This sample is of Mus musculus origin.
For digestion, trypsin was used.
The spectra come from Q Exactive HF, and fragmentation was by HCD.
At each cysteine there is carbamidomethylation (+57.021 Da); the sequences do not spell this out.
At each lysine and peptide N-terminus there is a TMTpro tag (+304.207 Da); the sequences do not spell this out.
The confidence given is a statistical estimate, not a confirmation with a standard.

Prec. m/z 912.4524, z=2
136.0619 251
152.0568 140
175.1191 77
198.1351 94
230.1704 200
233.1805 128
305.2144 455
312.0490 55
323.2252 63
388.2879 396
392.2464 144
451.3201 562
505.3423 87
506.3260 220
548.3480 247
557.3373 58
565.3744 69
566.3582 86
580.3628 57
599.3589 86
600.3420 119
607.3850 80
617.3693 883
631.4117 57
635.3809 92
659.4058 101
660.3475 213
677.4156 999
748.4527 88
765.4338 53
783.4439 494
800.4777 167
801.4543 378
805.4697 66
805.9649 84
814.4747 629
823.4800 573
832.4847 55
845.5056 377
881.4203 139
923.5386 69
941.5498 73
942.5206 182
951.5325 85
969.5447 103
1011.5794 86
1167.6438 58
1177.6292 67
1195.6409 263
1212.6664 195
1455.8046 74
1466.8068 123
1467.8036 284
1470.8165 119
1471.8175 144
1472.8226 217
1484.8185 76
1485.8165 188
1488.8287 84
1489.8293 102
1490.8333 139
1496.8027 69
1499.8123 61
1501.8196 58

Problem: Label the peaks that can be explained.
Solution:
451.3201,y1
580.3628,y2
677.4156,y3
748.4527,y4
845.5056,y5
392.2464,b1
548.3480,b2
659.4058,y3-H2O
1011.5794,y7-H3PO4
617.3693,b3-H3PO4
881.4203,b5-H3PO4
305.2144,whole tag

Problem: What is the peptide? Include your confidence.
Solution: SRS(+79.97)PS(+79.97)PAPEK [0.99]

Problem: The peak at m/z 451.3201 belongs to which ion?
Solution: For m/z 451.3201, the assignment is y1: the last residue (K), charge 1+.

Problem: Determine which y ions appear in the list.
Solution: y1, y2, y3, y4 and y5.